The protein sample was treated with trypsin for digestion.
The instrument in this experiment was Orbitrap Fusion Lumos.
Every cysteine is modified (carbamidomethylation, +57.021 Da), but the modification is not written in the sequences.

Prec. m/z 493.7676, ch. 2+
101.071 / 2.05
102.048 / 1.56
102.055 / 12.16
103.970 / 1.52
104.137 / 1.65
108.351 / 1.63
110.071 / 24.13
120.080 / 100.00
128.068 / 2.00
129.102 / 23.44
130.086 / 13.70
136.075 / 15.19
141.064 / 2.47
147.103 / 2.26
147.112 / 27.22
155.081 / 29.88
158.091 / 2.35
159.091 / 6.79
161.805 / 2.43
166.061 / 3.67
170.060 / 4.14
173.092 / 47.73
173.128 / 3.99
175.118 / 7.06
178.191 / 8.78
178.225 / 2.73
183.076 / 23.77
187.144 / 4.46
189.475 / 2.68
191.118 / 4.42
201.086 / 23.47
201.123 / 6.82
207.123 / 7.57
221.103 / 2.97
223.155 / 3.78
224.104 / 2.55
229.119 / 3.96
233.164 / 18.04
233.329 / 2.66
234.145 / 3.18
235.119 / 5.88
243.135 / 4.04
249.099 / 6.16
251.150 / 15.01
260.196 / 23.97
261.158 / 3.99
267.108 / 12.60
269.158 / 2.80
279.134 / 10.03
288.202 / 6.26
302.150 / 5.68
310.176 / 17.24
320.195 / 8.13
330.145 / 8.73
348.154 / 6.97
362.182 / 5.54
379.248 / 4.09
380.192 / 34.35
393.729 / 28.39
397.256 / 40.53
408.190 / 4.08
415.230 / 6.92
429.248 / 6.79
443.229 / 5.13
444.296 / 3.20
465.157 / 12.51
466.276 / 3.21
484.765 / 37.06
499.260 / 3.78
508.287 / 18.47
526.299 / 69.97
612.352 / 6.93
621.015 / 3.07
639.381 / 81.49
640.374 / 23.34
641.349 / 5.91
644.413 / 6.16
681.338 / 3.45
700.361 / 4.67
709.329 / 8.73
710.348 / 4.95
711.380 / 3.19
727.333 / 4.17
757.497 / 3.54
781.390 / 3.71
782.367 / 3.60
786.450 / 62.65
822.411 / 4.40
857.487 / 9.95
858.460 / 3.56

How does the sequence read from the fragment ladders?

For precursor m/z 493.7676 and charge 2+: neutral mass 985.521 Da.

The y series goes from the C-terminus, and its starting value is water plus a proton (19.018):
y1 147.112: +128.094 = K
y2 260.196: +113.084 = L/I
y3 397.256: +137.060 = H
y4 526.299: +129.043 = E
y5 639.381: +113.082 = L/I
y6 786.450: +147.069 = F
y7 857.487: +71.037 = A
From the end of the y ladder to the whole peptide (MH+): 129.04 = E

b series (read from the N-terminus; start 1.007, a proton):
b2 201.086: +200.079 = tentatively A + E, order unknown
b3 348.154: +147.068 = F
b? 727.333: +379.179 = an open gap
Subtracting water and the last b ion from MH+: 241.18 = tentatively K + L/I, order unknown

So the match is EAFLEHLK, and its mass works out to 985.523 Da. The ladders do not distinguish L from I.

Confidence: 0.99
Peaks accounted for: {"a1": 102.055, "imm. H": 110.071, "imm. F": 120.080, "y1-H2O": 129.102, "y1-NH3": 130.086, "y1": 147.112, "a2": 173.092, "b2-H2O": 183.076, "b2": 201.086, "internal HL-CO": 223.155, "internal FL-CO": 233.164, "internal LE": 243.135, "internal EH-H2O": 249.099, "internal HL": 251.150, "y2": 260.196, "internal FL": 261.158, "internal EH": 267.108, "y5²⁺": 320.195, "b3-H2O": 330.145, "b3": 348.154, "internal LEH-H2O": 362.182, "internal LEH": 380.192, "y6²⁺": 393.729, "y3": 397.256, "y7²⁺": 429.248, "b4-H2O": 443.229, "precursor-H2O²⁺": 484.765, "y4-H2O": 508.287, "y4": 526.299, "y5": 639.381, "b6-H2O": 709.329, "b6": 727.333, "y6": 786.450, "b7-H2O": 822.411, "y7": 857.487}